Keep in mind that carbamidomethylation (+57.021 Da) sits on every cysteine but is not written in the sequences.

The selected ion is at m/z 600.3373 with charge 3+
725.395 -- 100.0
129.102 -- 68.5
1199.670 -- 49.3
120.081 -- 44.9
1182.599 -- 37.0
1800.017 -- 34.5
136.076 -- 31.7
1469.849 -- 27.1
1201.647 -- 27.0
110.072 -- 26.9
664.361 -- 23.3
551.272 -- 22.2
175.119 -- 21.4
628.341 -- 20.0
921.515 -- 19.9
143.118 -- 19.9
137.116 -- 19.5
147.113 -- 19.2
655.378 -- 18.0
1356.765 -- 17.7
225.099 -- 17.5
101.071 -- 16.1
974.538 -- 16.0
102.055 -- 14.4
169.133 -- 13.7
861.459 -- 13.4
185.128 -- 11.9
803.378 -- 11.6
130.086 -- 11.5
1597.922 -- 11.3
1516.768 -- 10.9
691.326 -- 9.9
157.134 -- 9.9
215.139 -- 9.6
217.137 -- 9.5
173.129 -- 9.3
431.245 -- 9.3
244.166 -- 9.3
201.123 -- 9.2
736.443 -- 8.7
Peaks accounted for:
y1	175.12
y5	628.34
y6	725.40
y8	921.52
b4	551.27
b5	664.36
imm E	102.06
imm H	110.07
imm Y	136.08
Leading candidate: HLYHILTPVPPENLR
Probability correct: 0.90
Chemical formula: C84H131N23O21 | Backbone bonds with an ion: 6 of 14 | Protein's organism: Gallus gallus

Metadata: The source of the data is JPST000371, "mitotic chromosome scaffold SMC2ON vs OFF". This sample is of Gallus gallus origin. Sample conditions: material: mitotic chromosome scaffold; silac mix: SMC2 on versus SMC2 off. Proteolysis was carried out with trypsin. Source instrument: LTQ Orbitrap Velos.